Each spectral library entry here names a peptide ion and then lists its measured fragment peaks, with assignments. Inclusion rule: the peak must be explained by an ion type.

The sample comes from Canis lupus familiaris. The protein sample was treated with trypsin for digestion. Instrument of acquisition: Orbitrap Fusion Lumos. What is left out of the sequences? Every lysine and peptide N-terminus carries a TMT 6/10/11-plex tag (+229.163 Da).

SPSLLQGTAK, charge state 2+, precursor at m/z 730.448
230.171 100 cleaved tag
280.166 5 int PSL-18
289.208 20 a1
298.176 5 int PSL
317.203 26 b1
376.277 29 y1
430.287 6 y2-17
447.314 12 y2
473.294 4 a3
501.289 8 b3
548.363 5 y3
586.377 8 a4
605.384 19 y4
614.374 17 b4
715.436 7 y5-18
716.416 9 y5-17
727.459 9 b5
733.443 15 y5
846.529 16 y6
855.516 8 b6
1013.590 9 b8
1046.639 5 y8
1084.626 5 b9
1143.701 23 y9
ID confidence: 99%

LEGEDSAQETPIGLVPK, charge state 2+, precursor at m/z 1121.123
230.170 26 cleaved tag
258.107 4 int QE
268.166 8 int PIG
343.254 8 b1
376.276 11 y1
381.249 3 int PIGL
472.297 10 b2
473.330 100 y2
529.319 4 b3
572.399 8 y3
658.361 8 b4
742.503 4 y5
773.391 23 b5
860.422 11 b6
913.457 4 b7-18
931.461 13 b7
952.641 5 y7
1059.520 14 b8
1188.561 14 b9
1271.599 6 b10-18
1289.614 13 b10
1499.736 4 b12
1556.776 4 b13
ID confidence: 99%

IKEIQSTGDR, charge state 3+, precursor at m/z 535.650
112.087 7 imm(R-17)
158.092 18 y1-17
175.118 100 y1
230.170 62 cleaved tag
343.256 12 b1
415.282 30 b3^2
431.191 12 y4-17
579.372 11 b6^2
631.851 20 y9^2
728.452 48 int KEIQ
776.391 17 y7
942.642 25 b4
1430.825 31 b9
ID confidence: 95%